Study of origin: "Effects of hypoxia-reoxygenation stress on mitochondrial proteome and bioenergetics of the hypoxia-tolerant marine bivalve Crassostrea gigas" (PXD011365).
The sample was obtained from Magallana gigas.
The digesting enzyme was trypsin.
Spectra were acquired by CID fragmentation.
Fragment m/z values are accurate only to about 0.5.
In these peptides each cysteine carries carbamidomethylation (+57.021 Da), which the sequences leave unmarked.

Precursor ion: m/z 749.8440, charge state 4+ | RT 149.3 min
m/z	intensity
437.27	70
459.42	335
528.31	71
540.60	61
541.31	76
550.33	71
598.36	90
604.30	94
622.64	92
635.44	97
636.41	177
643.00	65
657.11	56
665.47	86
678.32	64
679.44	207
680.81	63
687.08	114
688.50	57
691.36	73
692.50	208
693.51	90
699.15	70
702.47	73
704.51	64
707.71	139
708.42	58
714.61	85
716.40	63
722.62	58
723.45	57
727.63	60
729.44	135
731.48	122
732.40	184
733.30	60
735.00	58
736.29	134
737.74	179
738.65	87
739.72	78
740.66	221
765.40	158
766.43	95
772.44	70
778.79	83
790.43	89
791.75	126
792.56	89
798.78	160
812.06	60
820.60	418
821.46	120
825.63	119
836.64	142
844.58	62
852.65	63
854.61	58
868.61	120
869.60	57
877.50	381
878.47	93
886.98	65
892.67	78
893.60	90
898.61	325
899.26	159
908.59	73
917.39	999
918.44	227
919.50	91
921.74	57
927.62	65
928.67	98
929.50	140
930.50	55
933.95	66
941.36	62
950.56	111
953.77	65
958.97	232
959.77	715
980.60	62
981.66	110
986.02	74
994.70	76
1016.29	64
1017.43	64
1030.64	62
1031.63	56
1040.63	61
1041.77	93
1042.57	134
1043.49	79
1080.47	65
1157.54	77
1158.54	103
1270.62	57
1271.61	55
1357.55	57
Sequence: CEGE[Methyl]NPADKDNIGPIEYYPQGGFHFK
Posterior probability: 40%
Competing matches: CE[Methyl]GENPADKDNIGPIEYYPQGGFHFK (35%); CEGENPAD[Methyl]KDNIGPIEYYPQGGFHFK (10%)
The doubt is over which residue is modified.
Measured neutral mass: 2995.347 Da
Peaks accounted for for the leading candidate: 459.42 is y8^2 | 604.30 is b5 | 635.44 is y5 | 679.44 is b12^2 | 687.08 is y11^2 | 692.50 is y6 | 693.51 is y6 13C | 772.44 is b7 | 798.78 is y21^3 | 820.60 is y7 or y14^2 | 836.64 is y22^3 | 917.39 is y8 | 918.44 is y8 13C | 958.97 is b17^2 | 1040.63 is b18^2 | 1357.55 is b12